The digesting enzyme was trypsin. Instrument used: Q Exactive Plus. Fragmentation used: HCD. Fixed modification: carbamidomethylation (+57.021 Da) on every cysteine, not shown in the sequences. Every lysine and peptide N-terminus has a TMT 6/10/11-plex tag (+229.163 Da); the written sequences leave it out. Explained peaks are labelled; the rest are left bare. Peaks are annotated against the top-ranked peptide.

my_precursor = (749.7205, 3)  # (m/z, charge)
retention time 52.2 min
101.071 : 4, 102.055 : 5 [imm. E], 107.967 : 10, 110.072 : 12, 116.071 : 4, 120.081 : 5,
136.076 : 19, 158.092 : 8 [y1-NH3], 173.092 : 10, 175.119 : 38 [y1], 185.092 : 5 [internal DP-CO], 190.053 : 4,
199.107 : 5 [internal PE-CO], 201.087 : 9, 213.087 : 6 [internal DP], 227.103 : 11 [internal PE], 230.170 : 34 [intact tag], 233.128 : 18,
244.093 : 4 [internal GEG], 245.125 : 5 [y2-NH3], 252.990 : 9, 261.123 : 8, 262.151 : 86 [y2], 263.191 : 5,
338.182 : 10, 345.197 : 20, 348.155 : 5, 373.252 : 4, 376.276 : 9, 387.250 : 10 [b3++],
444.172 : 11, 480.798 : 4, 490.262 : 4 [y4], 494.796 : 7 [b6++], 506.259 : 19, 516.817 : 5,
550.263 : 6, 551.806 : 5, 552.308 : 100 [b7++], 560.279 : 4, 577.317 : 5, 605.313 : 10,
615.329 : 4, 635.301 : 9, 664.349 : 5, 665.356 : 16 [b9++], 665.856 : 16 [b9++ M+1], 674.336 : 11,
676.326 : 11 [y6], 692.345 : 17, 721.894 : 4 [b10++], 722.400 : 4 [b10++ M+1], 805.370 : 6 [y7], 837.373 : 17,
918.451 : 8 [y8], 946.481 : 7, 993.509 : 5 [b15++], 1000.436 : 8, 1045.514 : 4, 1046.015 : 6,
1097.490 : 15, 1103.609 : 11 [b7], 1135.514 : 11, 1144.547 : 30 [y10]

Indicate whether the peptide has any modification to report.
The answer is no.

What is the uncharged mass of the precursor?
2246.140 Da; that is (m/z − 1.00728) times 3.

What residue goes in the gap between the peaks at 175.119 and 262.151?
gap=87.032; residue=serine (S); residue mass=87.032

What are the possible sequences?
KGEGGTDPELEGELDSR
Match confidence: 99%

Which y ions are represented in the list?
y1, y2, y4, y6, y7, y8 and y10.

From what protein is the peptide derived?
Anaphase-promoting complex subunit 2 (Anapc2, Q8BZQ7), residues 205 to 221.